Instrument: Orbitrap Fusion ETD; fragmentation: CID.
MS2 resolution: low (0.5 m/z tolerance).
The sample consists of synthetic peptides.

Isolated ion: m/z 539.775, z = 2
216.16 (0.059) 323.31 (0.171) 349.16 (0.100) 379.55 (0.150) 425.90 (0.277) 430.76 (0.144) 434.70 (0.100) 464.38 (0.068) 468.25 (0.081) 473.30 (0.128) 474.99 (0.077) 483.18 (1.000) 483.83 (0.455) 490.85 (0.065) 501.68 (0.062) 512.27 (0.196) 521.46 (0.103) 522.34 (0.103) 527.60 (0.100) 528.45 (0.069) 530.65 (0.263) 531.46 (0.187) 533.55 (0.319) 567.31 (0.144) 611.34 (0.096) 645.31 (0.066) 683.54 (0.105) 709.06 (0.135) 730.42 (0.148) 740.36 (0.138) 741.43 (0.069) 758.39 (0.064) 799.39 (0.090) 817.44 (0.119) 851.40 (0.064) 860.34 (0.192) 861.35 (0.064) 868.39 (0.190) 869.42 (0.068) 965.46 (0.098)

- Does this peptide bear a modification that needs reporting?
  None.

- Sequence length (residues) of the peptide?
  Residues: 9.

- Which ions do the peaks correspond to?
  349.16 [y3+ +SKD], 512.27 [y4+ +Y], 611.34 [y5+ +V], 740.36 [y6+ +E], 868.39 [y7+ +Q], 434.70 [y7++], 965.46 [y8+ +P], 483.18 [y8++], 468.25 [b4+], 567.31 [b5+ +V], 730.42 [b6+ +Y], 817.44 [b7+ +S], 473.30 [b8++ +K], 851.40 [y7-NH3+], 425.90 [y7-H2O++], 799.39 [b7-H2O+], 530.65 [p-H2O++], 741.43 [y6+ isotope], 869.42 [y7+ isotope]

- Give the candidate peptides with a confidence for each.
  LPQEVYSKD [0.99]

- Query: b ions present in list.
  b4, b5, b6, b7 and b8.

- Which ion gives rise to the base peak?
  Ion y8++ is the peak at m/z 483.18: the last 8 residues (PQEVYSKD), charge 2+.

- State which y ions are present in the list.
  y3, y4, y5, y6, y7 and y8.